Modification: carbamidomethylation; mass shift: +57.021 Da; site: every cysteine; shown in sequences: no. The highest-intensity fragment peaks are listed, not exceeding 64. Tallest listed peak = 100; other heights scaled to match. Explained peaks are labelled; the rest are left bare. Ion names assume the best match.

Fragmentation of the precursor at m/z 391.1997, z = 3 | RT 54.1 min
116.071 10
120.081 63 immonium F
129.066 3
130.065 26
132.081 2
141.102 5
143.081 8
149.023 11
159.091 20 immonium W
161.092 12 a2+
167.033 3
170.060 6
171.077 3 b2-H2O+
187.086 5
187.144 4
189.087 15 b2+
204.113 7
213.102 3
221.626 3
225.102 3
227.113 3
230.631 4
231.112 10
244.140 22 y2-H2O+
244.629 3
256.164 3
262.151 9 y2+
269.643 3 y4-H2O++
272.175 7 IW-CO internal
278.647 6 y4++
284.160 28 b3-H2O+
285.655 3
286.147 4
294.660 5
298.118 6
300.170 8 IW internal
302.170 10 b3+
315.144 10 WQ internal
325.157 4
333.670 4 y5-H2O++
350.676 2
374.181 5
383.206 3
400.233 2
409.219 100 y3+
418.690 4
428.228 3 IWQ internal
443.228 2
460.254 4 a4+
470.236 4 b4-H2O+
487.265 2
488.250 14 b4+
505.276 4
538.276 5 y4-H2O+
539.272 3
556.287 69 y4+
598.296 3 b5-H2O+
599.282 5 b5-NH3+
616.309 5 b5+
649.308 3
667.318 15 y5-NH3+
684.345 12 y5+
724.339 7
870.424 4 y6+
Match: STIWQFFSR, 99%
Formula: C56H78N14O14
Monoisotopic mass: 1170.5822 Da
Precursor mass error: -4.2 ppm
Protein: C-Jun-amino-terminal kinase-interacting protein 3 (MAPK8IP3, Q9UPT6)
Residues: 570-578
Protein's organism: Homo sapiens
Order not fixed by the main ion series: S1-T2, S8-R9

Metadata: Taxonomy: Homo sapiens. Protein cleavage by trypsin. Note that fragmentation was by HCD.